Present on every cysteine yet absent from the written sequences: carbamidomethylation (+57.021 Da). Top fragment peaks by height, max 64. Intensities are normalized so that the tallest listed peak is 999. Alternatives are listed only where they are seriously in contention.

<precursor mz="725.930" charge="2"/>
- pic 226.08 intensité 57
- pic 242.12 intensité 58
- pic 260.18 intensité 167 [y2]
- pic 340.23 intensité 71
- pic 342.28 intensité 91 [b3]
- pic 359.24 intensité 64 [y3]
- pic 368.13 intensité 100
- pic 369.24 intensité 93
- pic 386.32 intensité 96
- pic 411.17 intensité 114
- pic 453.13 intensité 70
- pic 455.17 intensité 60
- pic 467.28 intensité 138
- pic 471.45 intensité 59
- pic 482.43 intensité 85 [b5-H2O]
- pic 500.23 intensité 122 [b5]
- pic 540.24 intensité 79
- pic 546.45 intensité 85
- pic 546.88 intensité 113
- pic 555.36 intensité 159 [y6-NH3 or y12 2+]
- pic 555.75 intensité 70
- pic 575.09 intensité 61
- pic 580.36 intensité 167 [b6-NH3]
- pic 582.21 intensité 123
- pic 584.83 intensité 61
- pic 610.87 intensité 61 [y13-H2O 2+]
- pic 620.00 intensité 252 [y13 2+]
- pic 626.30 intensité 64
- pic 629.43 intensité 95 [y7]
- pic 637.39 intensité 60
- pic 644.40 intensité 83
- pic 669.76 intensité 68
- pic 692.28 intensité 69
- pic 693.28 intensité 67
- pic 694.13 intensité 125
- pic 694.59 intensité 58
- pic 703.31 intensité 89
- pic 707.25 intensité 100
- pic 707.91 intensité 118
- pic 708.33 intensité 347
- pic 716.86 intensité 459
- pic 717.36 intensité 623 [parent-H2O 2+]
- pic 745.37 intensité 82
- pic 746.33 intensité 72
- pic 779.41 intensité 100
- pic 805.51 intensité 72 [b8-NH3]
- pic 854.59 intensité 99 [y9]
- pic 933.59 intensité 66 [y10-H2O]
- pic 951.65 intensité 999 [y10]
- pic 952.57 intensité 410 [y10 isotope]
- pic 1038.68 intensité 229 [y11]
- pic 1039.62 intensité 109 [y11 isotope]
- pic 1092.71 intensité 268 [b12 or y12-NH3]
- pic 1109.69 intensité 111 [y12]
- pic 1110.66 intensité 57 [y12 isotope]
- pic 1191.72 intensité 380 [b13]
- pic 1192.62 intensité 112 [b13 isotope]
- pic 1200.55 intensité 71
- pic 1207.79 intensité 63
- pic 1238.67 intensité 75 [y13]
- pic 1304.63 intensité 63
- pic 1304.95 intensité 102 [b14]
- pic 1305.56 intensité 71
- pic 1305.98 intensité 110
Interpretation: VLEASPKPGGGVVLK, probability 0.99
PTMs: none
Molecular formula: C66H115N17O19
Bond coverage: 9 of 14
Protein match: Dihydrolipoyl dehydrogenase (AB1Y20_007235, A0AB34ITY1)
Order taken from the database: V1-L2, K7-P8, G9-V12

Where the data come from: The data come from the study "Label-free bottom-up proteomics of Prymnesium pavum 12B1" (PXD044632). Species sampled: Prymnesium parvum. Experimental condition: strain: 12B1; material: lyophilized cell pellet; extract: tryptic peptides (urea/SDS lysate). Proteins were proteolysed with trypsin. The instrument in this experiment was Orbitrap Fusion; ions were fragmented by CID. Fragment m/z values are accurate only to about 0.5.